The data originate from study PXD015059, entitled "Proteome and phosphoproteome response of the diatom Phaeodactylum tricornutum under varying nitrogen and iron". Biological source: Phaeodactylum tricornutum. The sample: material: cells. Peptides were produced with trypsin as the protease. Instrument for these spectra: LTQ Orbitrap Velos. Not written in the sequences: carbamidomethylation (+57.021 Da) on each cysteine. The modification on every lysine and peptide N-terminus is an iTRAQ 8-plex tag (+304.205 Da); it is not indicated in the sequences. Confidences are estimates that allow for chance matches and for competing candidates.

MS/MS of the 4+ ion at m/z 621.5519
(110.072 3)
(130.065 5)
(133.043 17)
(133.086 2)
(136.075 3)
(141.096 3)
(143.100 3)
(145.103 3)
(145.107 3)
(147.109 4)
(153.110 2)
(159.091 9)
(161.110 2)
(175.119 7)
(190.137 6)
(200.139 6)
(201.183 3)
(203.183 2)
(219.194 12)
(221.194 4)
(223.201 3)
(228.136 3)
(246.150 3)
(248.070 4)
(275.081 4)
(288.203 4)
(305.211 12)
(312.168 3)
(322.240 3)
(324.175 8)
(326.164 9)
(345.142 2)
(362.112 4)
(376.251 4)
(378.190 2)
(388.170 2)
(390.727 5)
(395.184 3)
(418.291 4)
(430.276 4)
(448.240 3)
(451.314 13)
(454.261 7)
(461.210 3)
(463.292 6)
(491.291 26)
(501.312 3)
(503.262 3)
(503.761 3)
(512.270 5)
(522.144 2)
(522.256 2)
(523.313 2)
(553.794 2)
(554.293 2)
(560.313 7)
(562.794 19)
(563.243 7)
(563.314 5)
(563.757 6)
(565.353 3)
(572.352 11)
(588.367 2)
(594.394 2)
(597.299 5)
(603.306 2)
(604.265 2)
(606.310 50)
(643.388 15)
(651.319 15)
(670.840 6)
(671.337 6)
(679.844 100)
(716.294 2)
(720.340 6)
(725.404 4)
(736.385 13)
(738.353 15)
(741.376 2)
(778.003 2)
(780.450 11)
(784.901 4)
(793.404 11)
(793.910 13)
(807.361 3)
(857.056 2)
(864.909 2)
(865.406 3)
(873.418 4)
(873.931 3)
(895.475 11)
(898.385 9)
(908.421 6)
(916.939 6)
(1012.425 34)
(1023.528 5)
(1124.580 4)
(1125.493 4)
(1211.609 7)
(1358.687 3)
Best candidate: WCSCNIFSTQDHAAAAIAR
How sure: very strong, 99%
Close rivals: none in contention
Elemental formula: C99[13C]7H163N32[15N]O32S2
Calculated mass: 2482.1789 Da
Precursor mass error: -0.1 ppm
Share of listed intensity explained: 73%
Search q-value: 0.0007
Protein: Adenosylhomocysteinase (PHATRDRAFT_18319, B7FT14)
Precursor neutral mass: 2482.178 Da
Residues whose order the peaks leave open: A16-A18
Assigned peaks: 110.072: immonium H | 133.043: immonium C(cam) | 159.091: immonium W | 175.119: y1 | 200.139: internal NI-CO | 228.136: internal NI | 248.070: internal CS | 275.081: internal CN | 305.211: intact tag | 345.142: internal TQD | 362.112: internal SCN | 390.727: y8^2+ | 430.276: y4 | 448.240: y9^2+ | 463.292: a1 | 491.291: b1 | 501.312: y5 | 503.262: y10-H2O^2+ | 503.761: y10-NH3^2+ | 512.270: y10^2+ | 522.144: internal CSCN | 553.794: y11-H2O^2+ | 554.293: y11-H2O^2+ isotope | 562.794: y11^2+ | 572.352: y6 | 597.299: y12-H2O^2+ | 606.310: y12^2+ | 643.388: y7 | 651.319: b2 | 670.840: y13-H2O^2+ | 671.337: y13-NH3^2+ | 679.844: y13^2+ | 720.340: b3-H2O | 736.385: y14^2+ | 738.353: b3 | 780.450: y8 | 784.901: y15-NH3^2+ | 793.404: y15^2+ | 793.910: y15^2+ isotope | 864.909: y16-NH3^2+ | 865.406: y16-NH3^2+ isotope | 873.418: y16^2+ | 895.475: y9 | 898.385: b4 | 908.421: y17-NH3^2+ | 916.939: y17^2+ | 1012.425: b5 | 1023.528: y10 | 1124.580: y11 | 1211.609: y12 | 1358.687: y13